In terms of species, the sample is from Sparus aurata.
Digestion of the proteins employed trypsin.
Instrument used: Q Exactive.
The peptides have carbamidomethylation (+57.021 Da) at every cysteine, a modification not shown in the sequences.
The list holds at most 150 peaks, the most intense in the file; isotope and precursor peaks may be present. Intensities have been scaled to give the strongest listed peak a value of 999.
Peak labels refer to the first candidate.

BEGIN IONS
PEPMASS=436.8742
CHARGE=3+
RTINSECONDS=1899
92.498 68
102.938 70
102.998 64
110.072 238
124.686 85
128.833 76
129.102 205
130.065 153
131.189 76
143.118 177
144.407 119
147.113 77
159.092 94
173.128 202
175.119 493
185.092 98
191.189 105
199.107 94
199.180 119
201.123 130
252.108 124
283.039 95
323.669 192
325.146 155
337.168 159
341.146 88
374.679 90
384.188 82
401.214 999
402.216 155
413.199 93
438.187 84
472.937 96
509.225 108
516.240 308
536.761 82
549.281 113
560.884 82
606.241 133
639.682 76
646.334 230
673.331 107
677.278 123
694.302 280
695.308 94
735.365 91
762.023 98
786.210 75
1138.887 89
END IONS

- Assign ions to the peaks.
  - y1 +R, 175.119
- y3 +PE, 401.214
- y4 +D, 516.240
- b3 +GGH, 252.108
- b5 +WA, 509.225
- b7 +NA, 694.302
- y3-17, 384.188
- b6-17, 606.241
- b7-17, 677.278
- Imm-H, 110.072
- Imm-W, 159.092
- y3 iso1, 402.216
- b7 iso1, 695.308

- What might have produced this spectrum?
  - GGHWANAVDPER 99%

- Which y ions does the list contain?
  y1, y3 and y4.

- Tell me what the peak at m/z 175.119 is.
  At m/z 175.119 the ion is y1, which denotes the last residue (R), charge 1+.

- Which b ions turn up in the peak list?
  b3, b5 and b7.

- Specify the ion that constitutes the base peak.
  The signal at m/z 401.214 corresponds to y3, namely the last 3 residues (PER), charge 1+.